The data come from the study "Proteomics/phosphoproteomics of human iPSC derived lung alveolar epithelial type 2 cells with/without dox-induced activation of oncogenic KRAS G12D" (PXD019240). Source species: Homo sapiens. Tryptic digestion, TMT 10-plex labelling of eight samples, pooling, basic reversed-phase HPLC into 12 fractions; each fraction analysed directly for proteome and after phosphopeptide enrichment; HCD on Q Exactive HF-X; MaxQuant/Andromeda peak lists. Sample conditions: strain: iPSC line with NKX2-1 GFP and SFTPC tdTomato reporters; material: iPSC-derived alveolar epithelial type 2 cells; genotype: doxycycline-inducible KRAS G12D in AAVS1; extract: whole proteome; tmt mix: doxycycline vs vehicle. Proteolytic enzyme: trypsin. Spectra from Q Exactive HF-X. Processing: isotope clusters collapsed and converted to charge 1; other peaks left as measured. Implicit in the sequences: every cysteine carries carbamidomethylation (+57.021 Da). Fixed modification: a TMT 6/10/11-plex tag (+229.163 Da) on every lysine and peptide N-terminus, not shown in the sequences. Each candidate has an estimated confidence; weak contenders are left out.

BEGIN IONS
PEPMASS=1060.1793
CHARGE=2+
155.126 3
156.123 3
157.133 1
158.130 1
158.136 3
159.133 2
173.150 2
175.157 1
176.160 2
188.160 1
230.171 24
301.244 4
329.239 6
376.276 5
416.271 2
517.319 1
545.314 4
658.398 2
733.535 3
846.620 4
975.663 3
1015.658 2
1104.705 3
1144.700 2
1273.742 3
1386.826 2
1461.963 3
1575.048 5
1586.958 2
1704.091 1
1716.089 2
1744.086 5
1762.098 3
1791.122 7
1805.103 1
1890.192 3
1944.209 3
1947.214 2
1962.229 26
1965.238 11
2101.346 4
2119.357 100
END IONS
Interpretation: VSELKEELKK (prob. 0.99)
PTMs: only the fixed ones
Matched intensity: 72%
Source protein: Heterogeneous nuclear ribonucleoprotein U (HNRNPU, Q00839)
Protein positions: 13-22
Species: Homo sapiens
Precursor neutral mass: 2118.344 Da
Residues the ladder does not order: none
Peak assignments: [(376.276, "y1"), (733.535, "y2"), (846.620, "y3"), (975.663, "y4"), (1104.705, "y5"), (1461.963, "y6"), (1575.048, "y7"), (1704.091, "y8"), (1791.122, "y9"), (329.239, "b1"), (416.271, "b2"), (545.314, "b3"), (658.398, "b4"), (1015.658, "b5"), (1144.700, "b6"), (1273.742, "b7"), (1386.826, "b8"), (1744.086, "b9"), (301.244, "a1"), (517.319, "a3"), (1716.089, "a9"), (2119.357, "precursor"), (230.171, "cleaved tag")]